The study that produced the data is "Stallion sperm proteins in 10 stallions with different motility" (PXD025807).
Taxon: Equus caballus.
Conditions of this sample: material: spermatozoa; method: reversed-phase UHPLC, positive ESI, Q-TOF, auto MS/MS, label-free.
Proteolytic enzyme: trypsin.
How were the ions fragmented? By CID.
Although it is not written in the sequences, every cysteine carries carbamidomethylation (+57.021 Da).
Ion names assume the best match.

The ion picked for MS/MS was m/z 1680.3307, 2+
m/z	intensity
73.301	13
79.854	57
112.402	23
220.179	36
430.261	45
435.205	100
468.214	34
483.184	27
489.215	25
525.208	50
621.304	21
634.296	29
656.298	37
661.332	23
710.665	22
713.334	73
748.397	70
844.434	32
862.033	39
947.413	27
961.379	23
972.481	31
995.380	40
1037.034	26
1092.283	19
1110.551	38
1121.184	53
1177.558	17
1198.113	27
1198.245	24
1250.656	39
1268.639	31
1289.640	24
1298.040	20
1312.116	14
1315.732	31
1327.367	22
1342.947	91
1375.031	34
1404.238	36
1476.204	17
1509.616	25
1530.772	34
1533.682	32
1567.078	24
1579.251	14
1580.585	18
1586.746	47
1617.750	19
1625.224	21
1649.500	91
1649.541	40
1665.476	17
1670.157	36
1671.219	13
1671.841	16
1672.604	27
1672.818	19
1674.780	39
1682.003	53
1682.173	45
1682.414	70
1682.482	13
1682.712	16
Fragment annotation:
| m/z | ion |
|---|---|
| 435.205 | y3+ |
| 656.298 | b6-H2O+ |
| 713.334 | b7-H2O+ |
| 748.397 | y6+ |
| 844.434 | b8+ |
| 972.481 | b9+ |
| 1110.551 | y10+ |
| 1268.639 | y12+ |
| 1289.640 | b12+ |
| 1530.772 | y29++ |
| 1579.251 | y30-H2O++ |
| 1586.746 | y16+ |
| 1671.841 | parent-NH3++ |
Best hit: LADLCTGLQGFLIFHSFGGGTGSGFASLLMER
How sure: good, 90%
Theoretical neutral mass: 3358.6479 Da
Precursor error: -0.3 ppm
Share of listed intensity explained: 25%
Cleavages seen: 9 of 31
From protein: Tubulin alpha chain (LOC100072403, A0A3Q2HH45)
Protein positions: 210-241
Species: Equus caballus
Neutral mass: 3358.647 Da